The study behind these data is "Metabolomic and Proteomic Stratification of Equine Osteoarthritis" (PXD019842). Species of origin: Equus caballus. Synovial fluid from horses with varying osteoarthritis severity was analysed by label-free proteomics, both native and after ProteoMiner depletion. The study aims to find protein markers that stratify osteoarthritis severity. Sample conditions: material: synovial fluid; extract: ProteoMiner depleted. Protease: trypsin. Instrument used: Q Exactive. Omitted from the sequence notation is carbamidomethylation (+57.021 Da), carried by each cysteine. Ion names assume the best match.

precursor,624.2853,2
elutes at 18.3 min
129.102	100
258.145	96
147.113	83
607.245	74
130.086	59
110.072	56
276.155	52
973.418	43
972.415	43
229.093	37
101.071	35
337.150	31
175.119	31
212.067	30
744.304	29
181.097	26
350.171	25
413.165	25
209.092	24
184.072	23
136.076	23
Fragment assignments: y1 +K 147.113; y2 +E 276.155; b5 744.304; b7 +LD 972.415; y1-H2O 129.102; y1-NH3 130.086; y2-H2O 258.145; imm. Y 136.076; b7 iso1 973.418
Proposed peptide: KYCYELDEK
Conf.: fairly high
Formula: C55H82N12O19S | Monoisotopic mass: 1246.5540 Da | Precursor error: +1.6 ppm | Backbone bonds with an ion: 3 of 8 | Protein's organism: Equus caballus | Neutral mass: 1246.556 Da | Order not shown by the fragments: K1-E5, L6-D7